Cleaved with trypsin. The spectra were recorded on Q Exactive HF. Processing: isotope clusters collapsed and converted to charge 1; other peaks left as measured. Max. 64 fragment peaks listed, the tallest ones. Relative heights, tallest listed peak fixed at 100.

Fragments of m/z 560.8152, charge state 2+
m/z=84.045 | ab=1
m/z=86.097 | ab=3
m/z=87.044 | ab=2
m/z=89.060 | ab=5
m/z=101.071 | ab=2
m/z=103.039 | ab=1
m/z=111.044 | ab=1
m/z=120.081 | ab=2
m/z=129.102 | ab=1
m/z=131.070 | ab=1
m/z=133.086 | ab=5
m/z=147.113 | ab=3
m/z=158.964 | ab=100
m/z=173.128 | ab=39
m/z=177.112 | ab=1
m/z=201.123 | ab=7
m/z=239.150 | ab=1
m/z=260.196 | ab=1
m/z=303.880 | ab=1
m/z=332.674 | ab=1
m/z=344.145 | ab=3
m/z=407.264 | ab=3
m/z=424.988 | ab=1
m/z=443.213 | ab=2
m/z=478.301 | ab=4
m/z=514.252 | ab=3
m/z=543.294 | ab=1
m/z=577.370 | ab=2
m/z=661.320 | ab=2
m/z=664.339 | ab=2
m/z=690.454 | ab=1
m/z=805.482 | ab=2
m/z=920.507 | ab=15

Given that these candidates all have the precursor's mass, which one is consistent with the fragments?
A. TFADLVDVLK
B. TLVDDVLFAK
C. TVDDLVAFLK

Best fit: C
Looking at matched b and y ions, we get 2 for A, 3 for B and 9 for C.

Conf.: 99%
Ions assigned:
147.11: y1
260.20: y2
407.26: y3
478.30: y4
577.37: y5
690.45: y6
805.48: y7
920.51: y8
201.12: b2
129.10: y1-H2O
173.13: a2
344.15: DDL internal
443.21: VDDL internal
86.10: Imm-L/I
120.08: Imm-F